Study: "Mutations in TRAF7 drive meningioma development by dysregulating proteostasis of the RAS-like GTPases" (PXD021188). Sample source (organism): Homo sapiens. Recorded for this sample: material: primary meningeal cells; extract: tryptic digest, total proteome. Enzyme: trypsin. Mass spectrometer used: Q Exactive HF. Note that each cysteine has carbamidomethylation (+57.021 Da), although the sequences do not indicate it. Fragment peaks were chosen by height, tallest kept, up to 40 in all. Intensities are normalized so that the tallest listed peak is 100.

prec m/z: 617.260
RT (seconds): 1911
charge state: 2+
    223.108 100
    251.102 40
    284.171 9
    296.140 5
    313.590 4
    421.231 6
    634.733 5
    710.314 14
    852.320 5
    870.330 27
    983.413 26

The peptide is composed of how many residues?
The peptide is 9 residues long.

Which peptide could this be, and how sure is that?
SYLCCEHHK [very strong]

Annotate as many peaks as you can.
284.171: y2, 421.231: y3, 710.314: y5, 870.330: y6, 983.413: y7, 251.102: b2, 852.320: y6-H2O, 223.108: a2

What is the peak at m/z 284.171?
For m/z 284.171, the assignment is y2: the last 2 residues (HK), charge 1+.

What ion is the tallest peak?
m/z 223.108 is identified as a2, representing the first 2 residues (SY), charge 1+, minus CO.